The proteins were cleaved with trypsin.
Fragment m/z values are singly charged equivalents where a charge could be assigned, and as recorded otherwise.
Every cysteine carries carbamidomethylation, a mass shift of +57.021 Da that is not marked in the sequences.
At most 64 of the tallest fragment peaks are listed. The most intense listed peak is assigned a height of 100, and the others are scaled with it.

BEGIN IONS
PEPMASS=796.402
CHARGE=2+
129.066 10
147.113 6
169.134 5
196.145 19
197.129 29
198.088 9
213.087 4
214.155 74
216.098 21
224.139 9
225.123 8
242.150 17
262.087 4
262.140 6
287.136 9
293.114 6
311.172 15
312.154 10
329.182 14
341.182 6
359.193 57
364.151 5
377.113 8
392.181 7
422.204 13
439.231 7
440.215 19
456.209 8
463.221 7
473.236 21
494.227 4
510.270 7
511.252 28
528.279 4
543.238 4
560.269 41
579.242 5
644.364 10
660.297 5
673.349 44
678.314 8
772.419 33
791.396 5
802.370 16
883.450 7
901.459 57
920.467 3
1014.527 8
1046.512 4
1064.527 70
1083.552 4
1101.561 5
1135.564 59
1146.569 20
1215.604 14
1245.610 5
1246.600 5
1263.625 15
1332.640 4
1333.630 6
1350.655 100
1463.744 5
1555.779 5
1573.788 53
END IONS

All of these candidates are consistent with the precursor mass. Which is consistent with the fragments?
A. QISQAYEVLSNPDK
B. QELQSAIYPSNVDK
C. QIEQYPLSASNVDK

A
b and y ions that find a matching peak: 16 for A, 3 for B and 5 for C.

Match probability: 0.99
Assigned peaks:
  147.113 y1
  198.088 int SQ-H2O
  213.087 int PD
  214.155 a2
  216.098 int SQ
  224.139 b2-H2O
  225.123 b2-NH3
  242.150 b2
  262.140 y2
  287.136 int SQA
  293.114 int YE
  311.172 b3-H2O
  312.154 b3-NH3
  329.182 b3
  341.182 y3-H2O
  359.193 y3
  364.151 int AYE
  392.181 int YEV
  439.231 b4-H2O
  440.215 b4-NH3
  456.209 y4-NH3
  463.221 int AYEV
  473.236 y4
  510.270 b5-H2O
  511.252 b5-NH3
  528.279 b5
  543.238 y5-NH3
  560.269 y5
  673.349 y6
  772.419 y7
  802.370 b7-H2O
  883.450 y8-H2O
  901.459 y8
  1014.527 b9-H2O
  1046.512 y9-H2O
  1064.527 y9
  1101.561 b10-H2O
  1135.564 y10
  1215.604 b11-H2O
  1245.610 y11-H2O
  1246.600 y11-NH3
  1263.625 y11
  1332.640 y12-H2O
  1333.630 y12-NH3
  1350.655 y12
  1463.744 y13